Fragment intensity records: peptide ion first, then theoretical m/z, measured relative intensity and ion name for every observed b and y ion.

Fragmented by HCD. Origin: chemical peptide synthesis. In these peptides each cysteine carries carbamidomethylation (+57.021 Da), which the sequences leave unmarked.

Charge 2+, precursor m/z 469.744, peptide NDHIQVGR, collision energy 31
175.12 17 [y1]
230.08 6 [b2]
232.14 17 [y2]
331.21 26 [y3]
355.21 89 [y6^2]
367.14 43 [b3]
412.72 22 [y7^2]
459.27 91 [y4]
480.22 11 [b4]
572.35 100 [y5]
608.28 4 [b5]
709.41 27 [y6]

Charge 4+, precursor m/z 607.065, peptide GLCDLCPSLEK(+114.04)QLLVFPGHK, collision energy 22
147.11 1 [y1]
171.11 17 [b2]
293.16 2 [y5^2]
331.14 7 [b3]
342.70 3 [y6^2]
399.24 1 [y7^2]
438.25 7 [y4]
446.17 3 [b4]
455.78 1 [y8^2]
559.25 5 [b5]
569.66 9 [y14^3]
585.31 11 [y5]
623.00 7 [y15^3]
640.88 1 [y10^2]
660.70 3 [y16^3]
684.38 15 [y6]
699.04 19 [y17^3]
705.40 3 [y11^2]
719.29 6 [b6]
752.38 100 [y18^3]
758.35 4 [b12^2]
761.94 3 [y12^2]
797.47 7 [y7]
805.46 2 [y13^2]
814.89 4 [b13^2]
853.98 26 [y14^2]
871.43 2 [b14^2]
934.00 5 [y15^2]
990.54 2 [y16^2]

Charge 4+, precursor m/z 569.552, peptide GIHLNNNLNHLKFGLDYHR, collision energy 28
171.11 10 [b2]
175.12 60 [y1]
238.12 50 [y3^2]
295.64 10 [y4^2]
308.17 90 [b3]
312.18 30 [y2]
380.69 20 [y6^2]
382.20 20 [b7^2]
421.26 20 [b4]
429.23 30 [y10^3]
454.22 20 [y7^2]
467.25 20 [y11^3]
475.24 70 [y3]
504.94 10 [y12^3]
518.27 30 [y8^2]
535.30 10 [b5]
564.29 30 [b10^2]
574.81 40 [y9^2]
590.27 100 [y4]
600.99 20 [b16^3]
618.98 40 [y15^3]
643.34 100 [y10^2]
649.34 20 [b6]
656.68 80 [y16^3]
684.88 10 [b12^2]
700.37 100 [y11^2]
702.36 90 [y17^3]
703.35 40 [y5]
756.91 20 [y12^2]
760.37 50 [y6]
763.38 50 [b7]
870.95 20 [y14^2]
876.47 20 [b8]
907.44 40 [y7]
927.97 20 [y15^2]
990.51 20 [b9]
1035.54 30 [y8]